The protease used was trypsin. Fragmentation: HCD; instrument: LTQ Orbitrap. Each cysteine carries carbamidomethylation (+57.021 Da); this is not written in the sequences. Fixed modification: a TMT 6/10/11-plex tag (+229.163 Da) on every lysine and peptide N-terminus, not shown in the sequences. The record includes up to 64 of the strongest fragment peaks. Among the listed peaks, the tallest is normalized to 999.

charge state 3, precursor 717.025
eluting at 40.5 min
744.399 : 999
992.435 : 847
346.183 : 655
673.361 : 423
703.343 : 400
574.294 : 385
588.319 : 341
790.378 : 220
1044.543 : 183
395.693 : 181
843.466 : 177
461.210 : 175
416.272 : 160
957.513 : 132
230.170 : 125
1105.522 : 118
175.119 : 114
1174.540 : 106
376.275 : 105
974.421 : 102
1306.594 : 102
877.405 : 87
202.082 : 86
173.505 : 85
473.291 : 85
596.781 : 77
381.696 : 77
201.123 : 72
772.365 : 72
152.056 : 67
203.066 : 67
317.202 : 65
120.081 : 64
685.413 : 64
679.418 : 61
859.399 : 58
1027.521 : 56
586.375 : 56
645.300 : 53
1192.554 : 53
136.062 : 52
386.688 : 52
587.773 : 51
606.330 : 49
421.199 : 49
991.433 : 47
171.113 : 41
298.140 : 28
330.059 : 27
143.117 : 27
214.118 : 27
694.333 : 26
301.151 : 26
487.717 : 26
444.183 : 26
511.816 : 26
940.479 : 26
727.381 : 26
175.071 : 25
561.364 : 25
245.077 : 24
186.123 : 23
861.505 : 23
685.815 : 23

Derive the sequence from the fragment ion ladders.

With m/z 717.025 and charge 3+, the precursor has a neutral mass of 2148.053 Da.

The y series goes from the C-terminus, and its starting value is water plus a proton (19.018):
y1 175.119: +156.101 = R
y3 346.183: +171.064 = a mass that would fit G + N
y4 461.210: +115.027 = D
y5 574.294: +113.084 = L/I
y6 673.361: +99.067 = V
y7 744.399: +71.038 = A
y8 843.466: +99.067 = V
y9 957.513: +114.047 = N
y10 1044.543: +87.030 = S
Whole peptide (MH+) minus the last y ion: 1104.52 = residues not identified by this step

In the b series, reading runs from the N-terminus and begins at a proton (1.007):
b1 317.202: +316.195 = S with the terminal +229.16
b2 416.272: +99.070 = V
b3 473.291: +57.019 = G
b4 588.319: +115.028 = D
b5 703.343: +115.024 = a gap consistent with D
b6 790.378: +87.035 = S
b7 877.405: +87.027 = S
b8 992.435: +115.030 = D
b9 1105.522: +113.087 = L/I
b10 1192.554: +87.032 = S
b11 1306.594: +114.040 = N

Together the steps give SVGD[gap 115.024]SSDLSNVAVLD[gap 171.064]R, with each open stretch written as its mass. Mass does not tell L from I, so L stands for either.

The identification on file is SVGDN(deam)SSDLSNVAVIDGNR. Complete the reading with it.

- N(deam): calculated 115.027, observed 115.024
- GN: calculated 171.064, observed 171.064
The peptide's calculated mass is 2148.050 Da.

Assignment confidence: 99%
Ions assigned: 143.117 is int VA-CO; 171.113 is int VA; 175.071 is int SS; 175.119 is y1; 186.123 is int NV-CO; 201.123 is int LS; 202.082 is int SN; 203.066 is int N(deam)S; 214.118 is int NV; 230.170 is whole tag; 301.151 is int SNV; 317.202 is b1; 346.183 is y3; 416.272 is b2; 444.183 is y4-NH3; 461.210 is y4; 473.291 is b3; 574.294 is y5; 588.319 is b4; 673.361 is y6; 703.343 is b5; 744.399 is y7; 772.365 is b6-H2O; 790.378 is b6; 843.466 is y8; 859.399 is b7-H2O; 877.405 is b7; 940.479 is y9-NH3; 957.513 is y9; 974.421 is b8-H2O; 992.435 is b8; 1027.521 is y10-NH3; 1044.543 is y10; 1105.522 is b9; 1174.540 is b10-H2O; 1192.554 is b10; 1306.594 is b11